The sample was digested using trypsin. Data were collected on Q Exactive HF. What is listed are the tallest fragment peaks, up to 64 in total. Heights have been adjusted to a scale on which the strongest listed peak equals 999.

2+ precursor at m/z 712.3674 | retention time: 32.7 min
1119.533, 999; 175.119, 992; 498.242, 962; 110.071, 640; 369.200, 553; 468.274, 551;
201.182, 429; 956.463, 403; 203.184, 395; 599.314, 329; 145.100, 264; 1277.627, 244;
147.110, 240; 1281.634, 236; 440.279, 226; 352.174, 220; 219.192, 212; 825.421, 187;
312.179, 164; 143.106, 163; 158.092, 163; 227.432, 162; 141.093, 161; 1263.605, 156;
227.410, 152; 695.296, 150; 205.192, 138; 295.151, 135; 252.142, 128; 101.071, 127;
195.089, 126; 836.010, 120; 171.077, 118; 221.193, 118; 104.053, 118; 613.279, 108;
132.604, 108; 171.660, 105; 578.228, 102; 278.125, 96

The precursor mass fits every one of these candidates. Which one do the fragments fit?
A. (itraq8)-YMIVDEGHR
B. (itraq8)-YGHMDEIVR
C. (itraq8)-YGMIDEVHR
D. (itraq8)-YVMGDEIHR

A.

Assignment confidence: 0.99
Ions assigned: 104.053: imm(M), 110.071: imm(H), 158.092: y1-NH3, 175.119: y1, 195.089: GH internal, 295.151: y2-NH3, 312.179: y2, 352.174: y3-NH3, 369.200: y3, 440.279: a1, 468.274: b1, 498.242: y4, 599.314: b2, 825.421: y7, 956.463: y8